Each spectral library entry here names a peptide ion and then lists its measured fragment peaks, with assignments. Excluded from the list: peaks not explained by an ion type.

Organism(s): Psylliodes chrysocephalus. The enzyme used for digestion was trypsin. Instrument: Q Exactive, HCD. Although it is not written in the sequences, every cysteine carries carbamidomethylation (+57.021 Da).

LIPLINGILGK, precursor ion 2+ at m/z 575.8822
<peaks>
84.0813 83 "imm K-NH3"
86.0969 999 "imm L/I"
129.1023 223 "y1-H2O+"
130.0863 78 "y1-NH3+"
147.1130 166 "y1+"
183.1492 348 "int IP-CO"
199.1804 564 "a2+"
200.1392 85 "int IN-CO"
204.1347 85 "y2+"
211.1438 316 "int IP"
227.1754 175 "b2+"
228.1342 90 "int IN"
317.2170 74 "y3+"
462.7975 875 "y9++"
601.3670 138 "y6+"
714.4509 304 "y7+"
827.5422 107 "y8+"
924.5917 291 "y9+"
</peaks>
ID confidence: 99%

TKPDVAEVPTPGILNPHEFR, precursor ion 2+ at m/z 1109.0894
<peaks>
175.1195 28 "y1+"
213.0864 42 "int PD"
230.1494 36 "b2+"
312.1548 97 "int PDV"
322.1869 28 "y2+"
383.1920 66 "int PDVA"
512.2343 204 "int PDVAE"
541.2995 35 "b5+"
611.3026 199 "int PDVAEV"
685.3406 89 "y5+"
741.3784 73 "b7+"
799.3893 42 "y6+"
812.4493 37 "a8+"
822.4349 31 "b8-H2O+"
840.4454 271 "b8+"
912.4699 31 "y7+"
994.5150 189 "y18++"
1038.5442 31 "b10+"
1082.5664 145 "y9+"
1100.0847 27 "prec-H2O++"
1100.5857 40 "prec-H2O++ M+1"
1179.6267 127 "y10+"
1280.6750 29 "y11+"
1377.7255 999 "y12+"
1476.7958 126 "y13+"
1605.8383 73 "y14+"
1676.8794 104 "y15+"
1988.0088 28 "y18+"
</peaks>
ID confidence: 99%

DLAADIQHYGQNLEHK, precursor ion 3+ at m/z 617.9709
<peaks>
129.1021 78 "y1-H2O+"
130.0864 41 "y1-NH3+"
147.1128 87 "y1+"
201.1233 999 "a2+"
229.1183 303 "b2+"
258.1084 58 "int AAD"
266.1609 37 "y2-H2O+"
284.1709 93 "y2+"
300.1552 105 "b3+"
563.2734 60 "y9++"
683.8479 79 "y11++"
741.3600 114 "y12++"
776.8784 212 "y13++"
803.3929 50 "y14-H2O++"
812.3980 355 "y14++"
825.4218 73 "y7+"
988.4839 88 "y8+"
1125.5417 69 "y9+"
</peaks>
ID confidence: 99%

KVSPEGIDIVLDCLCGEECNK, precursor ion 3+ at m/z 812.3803
<peaks>
229.1188 129 "int ID"
261.1561 173 "y2+"
276.0649 183 "int DC"
315.2035 289 "b3+"
328.1866 204 "int DIV"
389.1484 150 "int LDC"
421.1865 312 "y3+"
448.6656 145 "y7++"
470.2605 118 "b9++"
512.2320 129 "int PEGID"
550.2279 290 "y4+"
679.2723 111 "y5+"
711.4042 173 "b7+"
736.2937 803 "y6+"
826.4303 534 "b8+"
879.3003 169 "y7-NH3+"
896.3240 999 "y7+"
939.5151 683 "b9+"
1009.4073 326 "y8+"
1038.5840 721 "b10+"
1151.6676 148 "b11+"
1169.4376 229 "y9+"
1284.4635 429 "y10+"
1397.5479 244 "y11+"
</peaks>
ID confidence: 99%